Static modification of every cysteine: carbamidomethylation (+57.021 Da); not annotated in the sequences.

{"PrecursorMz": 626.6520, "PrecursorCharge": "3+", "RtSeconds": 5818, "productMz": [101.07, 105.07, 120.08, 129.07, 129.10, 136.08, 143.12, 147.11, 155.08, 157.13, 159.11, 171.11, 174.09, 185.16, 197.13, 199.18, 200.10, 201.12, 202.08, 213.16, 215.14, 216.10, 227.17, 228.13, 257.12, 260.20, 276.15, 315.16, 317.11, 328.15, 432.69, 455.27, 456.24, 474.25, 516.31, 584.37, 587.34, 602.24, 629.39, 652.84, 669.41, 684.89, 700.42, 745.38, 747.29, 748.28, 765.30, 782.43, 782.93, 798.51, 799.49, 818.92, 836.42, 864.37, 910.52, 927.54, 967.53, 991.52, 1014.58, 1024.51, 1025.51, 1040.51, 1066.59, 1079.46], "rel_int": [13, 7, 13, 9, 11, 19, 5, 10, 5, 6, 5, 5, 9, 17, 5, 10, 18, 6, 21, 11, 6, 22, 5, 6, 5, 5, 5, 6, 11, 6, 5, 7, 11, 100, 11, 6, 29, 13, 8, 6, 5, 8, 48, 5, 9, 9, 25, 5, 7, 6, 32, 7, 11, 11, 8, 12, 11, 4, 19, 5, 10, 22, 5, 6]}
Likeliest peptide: NSDLGDYVSQVLIPTEK (confidence 0.99)
Modifications: none
Elemental formula: C82H132N20O30
Error: -4.1 ppm
Share of listed intensity explained: 69%
Bond coverage: 12 of 16
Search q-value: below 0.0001
Source protein: Transcription termination/antitermination protein NusG (nusG, A0A139L2V0)
Organism: Bacteroides intestinalis
Precursor neutral mass: 1876.934 Da
Residues the ladder does not order: N1-S2, L4-D6, P14-T15
Annotated peaks: 474.25 y4, 700.42 y6, 799.49 y7, 587.34 y5, 765.30 b7, 216.10 internal SQ, 202.08 b2, 136.08 imm Y, 1014.58 y9, 185.16 internal VL-CO, 101.07 imm Q, 602.24 b6, 927.54 y8, 129.10 y1-H2O, 864.37 b8, 456.24 y4-H2O, 213.16 internal VL, 317.11 b3, 199.18 internal LI-CO, 147.11 y1, 174.09 a2, 748.28 b7-NH3, 747.29 b7-H2O, 910.52 y8-NH3, 455.27 y8-H2O++, 1079.46 b10, 328.15 internal PTE, 315.16 internal VSQ, 228.13 internal QV, 276.15 y2, 143.12 internal LG-CO, 171.11 internal LG, 227.17 internal LI

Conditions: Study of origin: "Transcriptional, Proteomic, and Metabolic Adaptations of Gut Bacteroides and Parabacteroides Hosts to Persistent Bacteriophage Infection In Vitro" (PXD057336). The digesting enzyme was trypsin. Setup: Orbitrap Exploris 480, HCD.